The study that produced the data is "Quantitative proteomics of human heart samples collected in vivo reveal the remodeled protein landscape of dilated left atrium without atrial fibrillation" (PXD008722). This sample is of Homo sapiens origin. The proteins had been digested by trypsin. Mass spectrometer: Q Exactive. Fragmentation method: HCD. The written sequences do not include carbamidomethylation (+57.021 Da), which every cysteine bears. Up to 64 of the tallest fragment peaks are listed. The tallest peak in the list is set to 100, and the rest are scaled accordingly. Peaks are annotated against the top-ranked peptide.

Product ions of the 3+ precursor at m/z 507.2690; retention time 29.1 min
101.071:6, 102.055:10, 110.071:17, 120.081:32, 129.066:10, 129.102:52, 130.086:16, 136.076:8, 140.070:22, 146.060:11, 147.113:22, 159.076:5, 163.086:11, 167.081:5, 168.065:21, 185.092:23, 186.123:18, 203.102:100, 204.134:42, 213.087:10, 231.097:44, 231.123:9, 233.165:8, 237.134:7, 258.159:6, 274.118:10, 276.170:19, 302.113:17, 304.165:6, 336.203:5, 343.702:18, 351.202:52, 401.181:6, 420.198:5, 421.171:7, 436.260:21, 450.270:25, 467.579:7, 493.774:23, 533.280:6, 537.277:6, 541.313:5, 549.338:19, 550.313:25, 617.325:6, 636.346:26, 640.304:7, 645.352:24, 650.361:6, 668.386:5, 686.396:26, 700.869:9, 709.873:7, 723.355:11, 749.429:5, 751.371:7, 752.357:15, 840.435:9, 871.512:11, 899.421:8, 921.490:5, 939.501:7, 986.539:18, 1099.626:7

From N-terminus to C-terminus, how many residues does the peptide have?
Number of residues: 13.

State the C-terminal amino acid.
K (lysine).

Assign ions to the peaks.
y1+ +K 147.113
y2+ +G 204.134
y3+ +F 351.202
y4+ +V 450.270
y5+ +V 549.338
y6+ +H 686.396
y6++ 343.702
y8+ +GK 871.512
y8++ 436.260
y9+ +D 986.539
y9++ 493.774
y10+ +L 1099.626
y10++ 550.313
y11++ +W[Trp->Kynurenin] 645.352
y12++ +E 709.873
b2+ +TE 231.097
b3+ +W[Trp->Kynurenin] 421.171
y1-H2O+ 129.102
y1-NH3+ 130.086
y2-H2O+ 186.123
y10-H2O++ 541.313
y11-H2O++ 636.346
y12-H2O++ 700.869
b2-H2O+ 213.087
a2+ 203.102
internal HV 237.134
internal W[Trp->Kynurenin]L-CO 276.170
internal W[Trp->Kynurenin]L 304.165
internal HVV 336.203
Imm-E 102.055
Imm-H 110.071
Imm-F 120.081

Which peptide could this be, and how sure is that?
1) TEW[Trp->Kynurenin]LDGKHVVFGK, 90%